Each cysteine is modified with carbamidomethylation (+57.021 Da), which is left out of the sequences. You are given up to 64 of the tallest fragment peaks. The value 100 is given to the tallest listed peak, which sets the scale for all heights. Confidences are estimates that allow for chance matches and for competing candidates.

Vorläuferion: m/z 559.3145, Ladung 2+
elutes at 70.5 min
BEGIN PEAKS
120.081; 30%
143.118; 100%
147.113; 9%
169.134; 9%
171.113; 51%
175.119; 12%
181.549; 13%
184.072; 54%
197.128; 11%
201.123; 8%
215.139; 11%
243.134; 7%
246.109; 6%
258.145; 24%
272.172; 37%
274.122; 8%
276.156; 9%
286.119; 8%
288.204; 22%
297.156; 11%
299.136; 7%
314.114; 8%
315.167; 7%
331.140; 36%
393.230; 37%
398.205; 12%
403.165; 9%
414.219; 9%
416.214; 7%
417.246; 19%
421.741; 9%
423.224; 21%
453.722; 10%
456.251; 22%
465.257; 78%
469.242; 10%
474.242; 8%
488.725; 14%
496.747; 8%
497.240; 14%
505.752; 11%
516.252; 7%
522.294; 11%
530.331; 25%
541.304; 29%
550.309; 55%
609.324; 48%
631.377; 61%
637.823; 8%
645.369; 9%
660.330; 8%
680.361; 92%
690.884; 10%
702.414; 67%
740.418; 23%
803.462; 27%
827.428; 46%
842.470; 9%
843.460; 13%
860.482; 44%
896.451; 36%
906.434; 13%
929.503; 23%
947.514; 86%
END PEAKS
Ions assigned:
- 175.119: y1 +R
- 288.204: y2 +L
- 417.246: y3 +E
- 530.331: y4 +L
- 631.377: y5 +T
- 702.414: y6 +A
- 803.462: y7 +T
- 860.482: y8 +G
- 947.514: y9 +S
- 171.113: b2 +GL
- 258.145: b3 +S
- 315.167: b4 +G
- 416.214: b5 +T
- 393.230: y7-H2O++
- 842.470: y8-H2O
- 843.460: y8-NH3
- 421.741: y8-H2O++
- 929.503: y9-H2O
- 465.257: y9-H2O++
- 522.294: y10-NH3++
- 297.156: b4-H2O
- 398.205: b5-H2O
- 469.242: b6-H2O
- 143.118: a2
- 550.309: prec-H2O++
- 197.128: internal-TL-H2O
- 201.123: internal-LS
- 215.139: internal-TL
- 243.134: internal-LE
- 246.109: internal-SGT
Call: GLSGTATLELR
Estimated confidence: confident, 99%
Other candidates: none
Chemical formula: C47H84N14O17; Mass error: +0.5 ppm; Backbone bonds with an ion: 9 of 10; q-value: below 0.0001; Precursor neutral mass: 1116.614 Da

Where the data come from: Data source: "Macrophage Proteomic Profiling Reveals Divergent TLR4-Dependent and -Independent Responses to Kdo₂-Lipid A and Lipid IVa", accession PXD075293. Source species: Mus musculus. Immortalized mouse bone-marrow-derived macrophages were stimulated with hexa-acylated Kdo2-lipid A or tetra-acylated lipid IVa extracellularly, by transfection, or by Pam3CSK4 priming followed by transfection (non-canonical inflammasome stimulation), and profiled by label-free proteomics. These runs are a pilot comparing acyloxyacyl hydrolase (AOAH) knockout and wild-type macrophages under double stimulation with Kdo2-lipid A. Sample conditions: strain: immortalized bone-marrow-derived macrophages (iBMDM); material: cells; genotype: wild type; treatment: Pam3CSK4 priming then transfected Kdo2-lipid A (double stimulation); time: 6 h priming then 24 h transfection. Protease used: trypsin. Mass spectrometer LTQ Orbitrap Elite, fragmentation HCD.